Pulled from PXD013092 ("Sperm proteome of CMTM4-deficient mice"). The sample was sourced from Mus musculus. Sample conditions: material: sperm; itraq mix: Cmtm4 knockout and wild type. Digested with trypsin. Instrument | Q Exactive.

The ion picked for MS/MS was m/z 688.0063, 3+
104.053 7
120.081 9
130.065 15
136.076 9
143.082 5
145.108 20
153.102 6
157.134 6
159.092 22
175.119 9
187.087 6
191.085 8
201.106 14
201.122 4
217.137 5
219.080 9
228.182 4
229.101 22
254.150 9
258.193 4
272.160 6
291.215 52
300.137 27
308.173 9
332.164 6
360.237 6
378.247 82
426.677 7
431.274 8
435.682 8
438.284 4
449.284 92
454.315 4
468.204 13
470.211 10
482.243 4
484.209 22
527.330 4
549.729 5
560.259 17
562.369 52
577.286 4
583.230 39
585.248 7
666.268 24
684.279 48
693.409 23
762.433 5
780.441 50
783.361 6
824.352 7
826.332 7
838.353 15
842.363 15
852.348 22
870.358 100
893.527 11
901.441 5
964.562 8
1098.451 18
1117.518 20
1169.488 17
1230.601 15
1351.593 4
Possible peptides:
  (+144.10)-YC(+57.02)N(+0.98)TWPMAISMLASK(+144.10)	firm, 99%
Modified residues: an iTRAQ 4-plex tag on the N-terminus, carbamidomethylation on C2, deamidation on N3 and an iTRAQ 4-plex tag on K15
Formula: C86[13C]6H144N20[15N]2O25S3
Theoretical neutral mass: 2060.9977 Da
Matched intensity: 78%
Backbone bonds with an ion: 13 of 14
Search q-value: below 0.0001
Source protein: Sorbitol dehydrogenase (Sord, Q64442)
Matched peaks:
291.215  y1
378.247  y2
449.284  y3
562.369  y4
693.409  y5
780.441  y6
893.527  y7
964.562  y8
308.173  b1
468.204  b2
583.230  b3
684.279  b4
870.358  b5
1098.451  b7
1169.488  b8
360.237  y2-18
431.274  y3-18
762.433  y6-18
666.268  b4-18
852.348  b5-18
1351.593  b10-18
842.363  a5
191.085  SM-28 internal
201.106  PM-28 internal
201.122  IS internal
219.080  SM internal
229.101  PM internal
254.150  AIS-18 internal
272.160  AIS internal
300.137  PMA internal
332.164  ISM internal
104.053  immonium M
136.076  immonium Y
159.092  immonium W
145.108  intact tag